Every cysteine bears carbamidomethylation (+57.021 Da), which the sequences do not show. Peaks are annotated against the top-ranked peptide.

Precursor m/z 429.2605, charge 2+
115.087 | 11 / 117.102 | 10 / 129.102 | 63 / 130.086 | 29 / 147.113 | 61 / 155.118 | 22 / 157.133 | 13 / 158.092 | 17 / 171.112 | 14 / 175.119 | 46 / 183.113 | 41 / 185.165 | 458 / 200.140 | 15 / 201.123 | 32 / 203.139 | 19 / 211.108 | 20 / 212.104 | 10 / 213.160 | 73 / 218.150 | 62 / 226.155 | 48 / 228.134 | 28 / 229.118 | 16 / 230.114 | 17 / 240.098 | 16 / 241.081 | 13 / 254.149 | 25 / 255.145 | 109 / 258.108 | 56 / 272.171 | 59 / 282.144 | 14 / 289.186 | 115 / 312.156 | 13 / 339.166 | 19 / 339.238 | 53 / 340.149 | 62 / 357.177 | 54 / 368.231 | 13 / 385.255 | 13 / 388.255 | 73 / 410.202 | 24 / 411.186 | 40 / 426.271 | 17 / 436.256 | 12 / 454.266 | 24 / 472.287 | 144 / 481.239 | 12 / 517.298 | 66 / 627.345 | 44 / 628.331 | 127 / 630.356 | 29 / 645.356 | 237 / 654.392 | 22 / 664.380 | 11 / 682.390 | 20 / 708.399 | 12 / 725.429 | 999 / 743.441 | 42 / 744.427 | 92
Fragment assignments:
147.113  y1 +K
218.150  y2 +A
289.186  y3 +A
388.255  y4 +V
517.298  y5 +E
645.356  y6 +Q
744.427  y7 +V
213.160  b2 +LV
129.102  y1-18
130.086  y1-17
200.140  y2-18
201.123  y2-17
627.345  y6-18
628.331  y6-17
185.165  a2
339.166  internal-VQE-18
357.177  internal-VQE
Peptide: LVQEVAAK
Confidence in the match: 0.99
Calculated mass: 856.5018 Da; Mass error: +5.4 ppm; Explained intensity: 43%; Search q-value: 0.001; Species: Synechococcus sp.; Measured neutral mass: 856.506 Da; Stretches of unproven order: none

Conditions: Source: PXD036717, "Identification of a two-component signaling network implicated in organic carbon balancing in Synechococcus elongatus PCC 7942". The sample derives from Synechococcus elongatus PCC 7942 = FACHB-805. Experimental condition: strain: PCC 7942; material: cells; genotype: sucrose export strain (CscB-SPS); extract: streptavidin-enriched biotinylated proteins; comparison: ManS-APEX2 bait versus parent strain without fusion. Proteolysis: trypsin. MS/MS acquired on Q Exactive. Where isotope peaks gave a fragment's charge, it was converted to its singly charged m/z.